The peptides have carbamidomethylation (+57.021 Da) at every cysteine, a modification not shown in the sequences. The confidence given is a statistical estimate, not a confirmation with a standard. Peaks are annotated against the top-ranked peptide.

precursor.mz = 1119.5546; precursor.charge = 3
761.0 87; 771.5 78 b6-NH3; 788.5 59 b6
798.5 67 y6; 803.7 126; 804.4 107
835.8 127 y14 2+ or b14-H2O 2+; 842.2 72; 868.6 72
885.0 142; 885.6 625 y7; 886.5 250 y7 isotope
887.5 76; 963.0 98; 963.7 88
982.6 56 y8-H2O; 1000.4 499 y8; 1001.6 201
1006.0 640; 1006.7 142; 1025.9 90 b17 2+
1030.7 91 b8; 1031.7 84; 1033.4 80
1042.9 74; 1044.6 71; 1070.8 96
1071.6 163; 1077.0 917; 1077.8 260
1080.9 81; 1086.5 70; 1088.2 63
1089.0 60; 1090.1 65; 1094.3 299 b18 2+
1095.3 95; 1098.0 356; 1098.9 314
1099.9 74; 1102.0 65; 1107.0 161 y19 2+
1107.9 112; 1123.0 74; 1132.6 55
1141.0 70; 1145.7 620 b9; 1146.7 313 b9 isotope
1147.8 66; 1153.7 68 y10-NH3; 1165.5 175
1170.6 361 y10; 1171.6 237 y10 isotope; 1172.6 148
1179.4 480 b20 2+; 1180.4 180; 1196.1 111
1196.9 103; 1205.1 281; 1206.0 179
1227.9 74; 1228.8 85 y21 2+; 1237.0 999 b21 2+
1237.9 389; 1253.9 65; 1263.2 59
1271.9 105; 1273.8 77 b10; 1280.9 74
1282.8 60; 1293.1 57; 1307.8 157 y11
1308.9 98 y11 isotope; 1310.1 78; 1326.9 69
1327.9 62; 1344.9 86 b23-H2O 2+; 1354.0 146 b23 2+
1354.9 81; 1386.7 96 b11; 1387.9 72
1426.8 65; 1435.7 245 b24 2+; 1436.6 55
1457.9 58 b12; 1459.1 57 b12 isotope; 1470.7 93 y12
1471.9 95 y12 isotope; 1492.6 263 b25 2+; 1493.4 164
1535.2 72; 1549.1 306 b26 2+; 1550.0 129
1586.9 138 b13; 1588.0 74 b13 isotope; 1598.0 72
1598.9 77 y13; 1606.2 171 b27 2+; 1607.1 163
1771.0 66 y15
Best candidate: YNQLLRIEDQLAETAQYHGIN[+0.9840]SFYNLNK
Match confidence: probable, 85%
Next best: YNQLLRIEDQLAETAQYHGINSFYN[+0.9840]LNK (outside chance, 10%)
Positional isomers that this scan does not fully resolve.
PTMs: deamidation on N21 | Intensity explained: 48% | Cleavages seen: 20 of 27 | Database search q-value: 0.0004 | From protein: Enolase (eno, P37869) | Protein positions: 403-430 | Observed mass: 3355.642 Da | Residues whose order the peaks leave open: Y1-R6, T14-A15, G19-I20

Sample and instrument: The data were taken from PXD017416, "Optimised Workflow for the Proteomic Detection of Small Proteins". The sample derives from Bacillus subtilis subsp. subtilis str. 168. Recorded for this sample: strain: 168 trp+; material: cells (intracellular proteins); extract: Lys-C digest; method: LTQ Orbitrap Elite, CID. The technique used to fragment the peptides was CID. Fragment masses are of low resolution, good to about 0.5 m/z.